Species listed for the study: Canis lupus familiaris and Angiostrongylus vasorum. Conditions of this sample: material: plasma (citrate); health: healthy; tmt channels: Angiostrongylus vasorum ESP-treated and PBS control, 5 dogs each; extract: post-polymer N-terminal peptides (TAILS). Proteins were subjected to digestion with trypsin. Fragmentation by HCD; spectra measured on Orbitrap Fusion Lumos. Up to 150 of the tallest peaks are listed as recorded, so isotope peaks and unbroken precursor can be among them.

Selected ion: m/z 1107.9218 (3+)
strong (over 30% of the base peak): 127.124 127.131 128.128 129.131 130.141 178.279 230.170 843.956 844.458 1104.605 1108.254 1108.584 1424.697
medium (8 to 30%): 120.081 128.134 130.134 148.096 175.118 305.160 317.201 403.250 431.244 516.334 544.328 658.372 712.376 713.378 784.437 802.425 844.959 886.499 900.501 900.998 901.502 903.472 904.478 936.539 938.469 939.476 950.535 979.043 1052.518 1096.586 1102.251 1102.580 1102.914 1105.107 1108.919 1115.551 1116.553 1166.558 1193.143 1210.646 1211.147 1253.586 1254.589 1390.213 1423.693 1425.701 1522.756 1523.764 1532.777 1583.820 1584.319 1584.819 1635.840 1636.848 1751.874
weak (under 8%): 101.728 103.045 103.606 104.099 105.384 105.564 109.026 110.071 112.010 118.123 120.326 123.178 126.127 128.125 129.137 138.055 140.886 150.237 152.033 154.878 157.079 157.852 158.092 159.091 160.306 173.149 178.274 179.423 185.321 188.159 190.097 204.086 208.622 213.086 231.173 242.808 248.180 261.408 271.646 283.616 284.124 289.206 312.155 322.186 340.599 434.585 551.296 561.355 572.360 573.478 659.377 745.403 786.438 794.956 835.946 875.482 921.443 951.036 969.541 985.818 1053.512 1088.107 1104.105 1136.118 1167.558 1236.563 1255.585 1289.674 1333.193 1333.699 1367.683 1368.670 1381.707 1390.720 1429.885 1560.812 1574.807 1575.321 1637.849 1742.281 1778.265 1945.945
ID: [+229.1629]-SNINSGTPDVK[+229.1629]DLVGLSNNPEGSFVFR
Confidence: 99%
Could also be: nothing close
Elemental formula: C140[13C]8H235N37[15N]2O47 | Precursor error: +0.9 ppm | Matched intensity: 58% | Bond coverage: 19 of 26 | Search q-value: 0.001 | Neutral mass: 3320.744 Da
Peaks accounted for:
120.081	immonium F
126.127	tag reporter
127.124	tag reporter
127.131	tag reporter
128.125	tag reporter
128.128	tag reporter
128.134	tag reporter
129.131	tag reporter
129.137	tag reporter
130.134	tag reporter
130.141	tag reporter
158.092	y1-NH3
175.118	y1
230.170	cleaved tag
231.173	cleaved tag iso1
284.124	int. PEG
289.206	a1
305.160	y2-NH3
312.155	int. PDV
317.201	b1
322.186	y2
403.250	a2
431.244	b2
516.334	a3
544.328	b3
551.296	y4-NH3
572.360	int. DVK[+229.1629]
658.372	b4
659.377	b4 iso1
712.376	y6
713.378	y6 iso1
745.403	b5
784.437	int. PDVK[+229.1629]D
786.438	b11 2+
802.425	b6
843.956	b12 2+
844.458	b12 2+ iso1
844.959	b12 2+ iso2
875.482	a7
900.501	b13 2+
900.998	b13 2+ iso1
901.502	b13 2+ iso2
903.472	b7
904.478	b7 iso1
921.443	y8-NH3
938.469	y8
939.476	y8 iso1
969.541	b15-H2O 2+
1052.518	y9
1102.251	prec-NH3 3+
1102.580	prec-NH3 3+ iso1
1102.914	prec-NH3 3+ iso2
1104.105	y18 2+
1115.551	b9
1116.553	b9 iso1
1166.558	y10
1167.558	y10 iso1
1236.563	y11-NH3
1253.586	y11
1423.693	y13
1424.697	y13 iso1
1425.701	y13 iso2
1522.756	y14
1523.764	y14 iso1
1635.840	y15
1636.848	y15 iso1
1637.849	y15 iso2